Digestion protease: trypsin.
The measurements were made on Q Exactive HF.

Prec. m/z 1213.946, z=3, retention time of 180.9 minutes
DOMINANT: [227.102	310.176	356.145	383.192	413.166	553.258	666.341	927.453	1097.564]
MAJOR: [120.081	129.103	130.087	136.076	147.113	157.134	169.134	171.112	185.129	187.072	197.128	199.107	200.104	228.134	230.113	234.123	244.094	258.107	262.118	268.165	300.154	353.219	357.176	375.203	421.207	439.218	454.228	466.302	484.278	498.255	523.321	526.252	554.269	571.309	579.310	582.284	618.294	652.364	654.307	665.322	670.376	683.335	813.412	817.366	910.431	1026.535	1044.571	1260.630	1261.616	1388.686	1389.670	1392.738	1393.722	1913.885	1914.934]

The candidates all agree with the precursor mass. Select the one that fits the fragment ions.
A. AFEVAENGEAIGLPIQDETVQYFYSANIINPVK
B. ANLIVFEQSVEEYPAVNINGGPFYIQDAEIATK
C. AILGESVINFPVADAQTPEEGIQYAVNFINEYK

Answer: C, AILGESVINFPVADAQTPEEGIQYAVNFINEYK.

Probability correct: 99%
Labelled peaks:
mz,ion
120.08,imm F
129.10,y1-H2O
130.09,y1-NH3
136.08,imm Y
147.11,y1
157.13,a2
169.13,int PV-CO
171.11,int LG
185.13,b2
187.07,int GE
197.13,int PV
199.11,int TP
200.10,int AQ
227.10,int PE
228.13,int IN
230.11,int QT
234.12,int NF-CO
244.09,int NE
258.11,int ADA
262.12,int NF
268.17,int PVA
300.15,int LGE
310.18,y2
356.15,int PEE
357.18,int INE
375.20,int INF
383.19,int PVAD
413.17,int PEEG
421.21,y3-H2O
439.22,y3
454.23,int PVADA
484.28,b5
526.25,int PEEGI
553.26,y4
571.31,b6
582.28,int PVADAQ
652.36,b7-H2O
654.31,int PEEGIQ
666.34,y5
670.38,b7
813.41,y6
910.43,y7-NH3
927.45,y7
1026.54,y8
1044.57,b10
1097.56,y9
1260.63,y10
1388.69,y11